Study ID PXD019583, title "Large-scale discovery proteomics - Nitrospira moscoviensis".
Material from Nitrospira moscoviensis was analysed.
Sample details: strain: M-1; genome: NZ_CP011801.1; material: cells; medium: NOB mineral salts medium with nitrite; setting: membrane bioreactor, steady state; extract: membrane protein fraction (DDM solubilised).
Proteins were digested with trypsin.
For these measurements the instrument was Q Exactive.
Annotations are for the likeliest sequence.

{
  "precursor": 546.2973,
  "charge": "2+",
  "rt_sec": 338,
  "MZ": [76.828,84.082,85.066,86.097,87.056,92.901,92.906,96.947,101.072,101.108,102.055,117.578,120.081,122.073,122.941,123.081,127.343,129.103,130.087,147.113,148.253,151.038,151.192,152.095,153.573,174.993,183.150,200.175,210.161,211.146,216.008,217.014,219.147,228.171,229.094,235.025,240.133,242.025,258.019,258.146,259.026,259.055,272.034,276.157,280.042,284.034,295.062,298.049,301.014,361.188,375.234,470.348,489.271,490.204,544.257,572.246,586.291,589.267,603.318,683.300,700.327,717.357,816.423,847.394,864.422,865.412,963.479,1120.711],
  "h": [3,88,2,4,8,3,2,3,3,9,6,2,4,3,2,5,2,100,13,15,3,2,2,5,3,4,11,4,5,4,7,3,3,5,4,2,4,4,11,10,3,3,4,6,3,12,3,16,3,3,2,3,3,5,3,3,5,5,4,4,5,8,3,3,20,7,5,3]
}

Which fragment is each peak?
imm(K-NH3) 84.082 | imm(N) 87.056 | a1 101.108 | imm(E) 102.055 | imm(F) 120.081 | y1-H2O 129.103 | y1-NH3 130.087 | y1 147.113 | a2 200.175 | b2-H2O 210.161 | b2-NH3 211.146 | b2 228.171 | y2-H2O 258.146 | y2 276.157 | int VFN 361.188 | b3 375.234 | y4 489.271 | int FNNN 490.204 | b5-NH3 586.291 | b5 603.318 | y6-NH3 700.327 | b6 717.357 | b7 816.423 | y7-NH3 847.394 | y7 864.422 | y8 963.479

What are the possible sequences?
KVFNNNVEK
ID confidence: 99%
Other contenders: none

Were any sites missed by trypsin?
1, after K1.